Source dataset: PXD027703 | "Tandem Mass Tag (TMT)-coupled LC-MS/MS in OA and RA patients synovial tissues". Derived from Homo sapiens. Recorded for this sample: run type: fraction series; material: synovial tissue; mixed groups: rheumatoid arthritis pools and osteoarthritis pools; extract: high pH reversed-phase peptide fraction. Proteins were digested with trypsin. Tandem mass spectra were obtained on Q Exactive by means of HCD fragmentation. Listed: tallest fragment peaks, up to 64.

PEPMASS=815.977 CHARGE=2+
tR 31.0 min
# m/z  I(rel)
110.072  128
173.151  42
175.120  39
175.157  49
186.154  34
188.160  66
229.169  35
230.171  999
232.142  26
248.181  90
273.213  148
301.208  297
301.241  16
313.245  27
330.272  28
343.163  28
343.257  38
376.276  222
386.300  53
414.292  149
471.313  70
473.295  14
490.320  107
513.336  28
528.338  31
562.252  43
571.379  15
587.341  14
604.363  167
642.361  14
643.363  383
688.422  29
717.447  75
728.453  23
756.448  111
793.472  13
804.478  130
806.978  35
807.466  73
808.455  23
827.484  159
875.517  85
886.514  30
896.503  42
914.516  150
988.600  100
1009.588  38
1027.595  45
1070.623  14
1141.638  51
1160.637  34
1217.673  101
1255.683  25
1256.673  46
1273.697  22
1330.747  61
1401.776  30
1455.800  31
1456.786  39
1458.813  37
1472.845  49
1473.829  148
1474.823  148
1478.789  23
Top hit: (tmt)-ALGGDLASINNK(tmt)
P(correct): 90%
Not ruled out: none close
PTMs: a TMT 6/10/11-plex tag on the N-terminus and a TMT 6/10/11-plex tag on K12
Chemical formula: C65[13C]8H125N17[15N]2O22
Cleavages seen: 11 of 11
Protein match: Macrophage mannose receptor 1 (MRC1, P22897)
Position in protein: 682-693
Observed mass: 1629.939 Da
Residues whose order the peaks leave open: none
Peak annotations: 376.276 = y1, 490.320 = y2, 604.363 = y3, 717.447 = y4, 804.478 = y5, 875.517 = y6, 988.600 = y7, 1217.673 = y10, 1330.747 = y11, 301.208 = b1, 414.292 = b2, 471.313 = b3, 528.338 = b4, 643.363 = b5, 756.448 = b6, 827.484 = b7, 914.516 = b8, 1027.595 = b9, 1141.638 = b10, 1255.683 = b11, 473.295 = y2-NH3, 587.341 = y3-NH3, 896.503 = b8-H2O, 1009.588 = b9-H2O, 273.213 = a1, 386.300 = a2, 728.453 = a6, 806.978 = prec-H2O^2, 807.466 = prec-NH3^2, 343.163 = LGGD internal, 230.171 = whole tag